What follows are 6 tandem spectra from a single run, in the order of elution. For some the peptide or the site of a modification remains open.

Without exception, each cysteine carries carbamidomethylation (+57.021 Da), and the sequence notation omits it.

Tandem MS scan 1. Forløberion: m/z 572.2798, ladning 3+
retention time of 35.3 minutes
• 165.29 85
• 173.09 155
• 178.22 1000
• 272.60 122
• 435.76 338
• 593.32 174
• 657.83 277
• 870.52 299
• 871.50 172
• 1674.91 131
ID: EAAEEEGEPEVK(gg)KR, 30% / EAAEEEGEPEVKK(gg)R, 30%
Fragment matches, assuming the first:
435.76: y6++
870.52: y6
657.83: y10++
593.32: y9++
173.09: a2

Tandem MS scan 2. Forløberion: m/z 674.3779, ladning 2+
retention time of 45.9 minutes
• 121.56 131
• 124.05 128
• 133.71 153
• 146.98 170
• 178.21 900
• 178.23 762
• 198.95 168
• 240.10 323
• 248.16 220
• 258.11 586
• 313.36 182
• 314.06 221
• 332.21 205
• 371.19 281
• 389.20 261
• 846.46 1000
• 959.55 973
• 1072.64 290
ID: SSTLINK(gg)EITK, 90%
Fragment matches:
846.46: y6
959.55: y7
258.11: b3-H2O
1072.64: y8
371.19: b4-H2O
389.20: b4
248.16: y2

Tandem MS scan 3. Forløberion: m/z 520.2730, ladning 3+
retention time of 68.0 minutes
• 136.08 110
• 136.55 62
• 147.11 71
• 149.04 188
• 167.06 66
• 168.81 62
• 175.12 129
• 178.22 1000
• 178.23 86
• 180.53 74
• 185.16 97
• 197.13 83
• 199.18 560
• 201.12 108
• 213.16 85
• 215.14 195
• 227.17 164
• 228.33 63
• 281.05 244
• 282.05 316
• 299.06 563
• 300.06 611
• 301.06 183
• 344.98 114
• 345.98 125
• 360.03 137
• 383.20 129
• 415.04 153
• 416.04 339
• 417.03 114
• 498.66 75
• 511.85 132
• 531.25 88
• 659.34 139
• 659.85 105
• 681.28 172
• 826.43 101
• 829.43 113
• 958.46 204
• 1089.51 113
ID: LLAATMEK(gg)GFHLN, 90%
Fragment matches:
199.18: a2
227.17: b2
383.20: y3
829.43: y6
1089.51: y8

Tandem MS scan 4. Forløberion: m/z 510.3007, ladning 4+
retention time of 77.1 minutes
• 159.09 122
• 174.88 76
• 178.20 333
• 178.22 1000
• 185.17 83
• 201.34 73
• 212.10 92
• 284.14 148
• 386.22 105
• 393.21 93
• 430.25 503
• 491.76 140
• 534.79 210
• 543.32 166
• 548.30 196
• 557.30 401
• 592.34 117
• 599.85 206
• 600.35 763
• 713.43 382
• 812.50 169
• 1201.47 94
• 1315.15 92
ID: RAVQK(gg)TSDLIVLGLPWK, 90%
Fragment matches:
600.35: y5
430.25: y3
557.30: b9++
713.43: y6
548.30: b9-H2O++
812.50: y7
284.14: int. PW
491.76: b8-H2O++
159.09: imm. W

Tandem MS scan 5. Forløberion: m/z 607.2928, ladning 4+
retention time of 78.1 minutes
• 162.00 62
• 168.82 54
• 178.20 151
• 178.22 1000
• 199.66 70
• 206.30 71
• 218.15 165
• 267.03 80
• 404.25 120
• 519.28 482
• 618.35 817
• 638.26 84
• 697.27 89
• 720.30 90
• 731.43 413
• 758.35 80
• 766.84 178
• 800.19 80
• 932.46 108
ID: EGHVK(gg)MCDFGISGYLVDSVAK, 90%
Fragment matches:
618.35: y6
519.28: y5
731.43: y7
766.84: b13++
218.15: y2
404.25: y4

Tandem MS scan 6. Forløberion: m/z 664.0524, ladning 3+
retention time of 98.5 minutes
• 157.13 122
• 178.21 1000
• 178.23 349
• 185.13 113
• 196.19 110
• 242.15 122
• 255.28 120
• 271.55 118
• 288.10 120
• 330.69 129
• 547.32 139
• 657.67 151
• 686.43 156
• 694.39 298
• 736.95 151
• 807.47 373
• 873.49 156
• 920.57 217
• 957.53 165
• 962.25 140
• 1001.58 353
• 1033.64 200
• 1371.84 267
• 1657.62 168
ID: GM(ox)TLVTPLQLLLFASK(gg)K, 80% / GM(ox)TLVTPLQLLLFASKK(gg), 5%
Fragment matches, assuming the first:
807.47: y6
694.39: y5
1371.84: y11
920.57: y7
1033.64: y8
957.53: b9
686.43: y11++
736.95: y12++
547.32: y4
288.10: b3-H2O

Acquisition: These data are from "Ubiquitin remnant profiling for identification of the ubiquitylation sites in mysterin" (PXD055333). The sample was taken from Homo sapiens. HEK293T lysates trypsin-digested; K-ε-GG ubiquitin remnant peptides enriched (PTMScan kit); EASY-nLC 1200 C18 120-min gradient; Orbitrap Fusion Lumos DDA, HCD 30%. The sample: strain: HEK293T; material: cells; genotype: mysterin RING finger mutant (H4014N) overexpression; extract: K-ε-GG ubiquitin remnant peptide enrichment. Digested with trypsin. The instrument was Orbitrap Fusion Lumos, and the fragmentation method was HCD.